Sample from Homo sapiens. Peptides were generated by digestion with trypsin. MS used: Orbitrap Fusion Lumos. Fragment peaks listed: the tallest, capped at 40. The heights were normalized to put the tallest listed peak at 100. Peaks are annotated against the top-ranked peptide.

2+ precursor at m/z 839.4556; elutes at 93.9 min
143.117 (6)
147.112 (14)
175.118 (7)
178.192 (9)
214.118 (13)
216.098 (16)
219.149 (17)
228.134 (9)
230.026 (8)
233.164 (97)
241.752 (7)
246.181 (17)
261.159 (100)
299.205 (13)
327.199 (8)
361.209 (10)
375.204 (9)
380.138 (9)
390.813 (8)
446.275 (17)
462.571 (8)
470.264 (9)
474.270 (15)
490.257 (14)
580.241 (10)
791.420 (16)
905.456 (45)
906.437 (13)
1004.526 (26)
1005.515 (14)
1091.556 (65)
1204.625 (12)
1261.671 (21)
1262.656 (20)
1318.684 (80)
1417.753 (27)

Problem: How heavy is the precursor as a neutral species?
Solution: The value is 1676.897 Da, the product of (m/z − 1.00728) and 2.

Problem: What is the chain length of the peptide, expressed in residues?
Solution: 16 residues.

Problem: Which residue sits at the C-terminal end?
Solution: It is lysine (K).

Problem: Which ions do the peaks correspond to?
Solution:
m/z 261.159: b2+
m/z 233.164: a2+
m/z 1318.684: y13+
m/z 1091.556: y10+
m/z 905.456: y8+
m/z 1417.753: y14+
m/z 1004.526: y9+
m/z 1261.671: y12+
m/z 246.181: y2+
m/z 446.275: a5+
m/z 791.420: y7+
m/z 216.098: internal NT
m/z 474.270: b5+
m/z 147.112: y1+
m/z 490.257: y4+
m/z 214.118: internal VN
m/z 361.209: y3+
m/z 228.134: internal GGL

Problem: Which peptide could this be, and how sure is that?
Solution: IFVGGLSVNTTVEDVK
Confidence: confident, 99%

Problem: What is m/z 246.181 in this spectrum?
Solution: Ion y2+ is the peak at m/z 246.181: the last 2 residues (VK), charge 1+.

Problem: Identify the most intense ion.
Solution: The peak at m/z 261.159 is b2+: the first 2 residues (IF), charge 1+.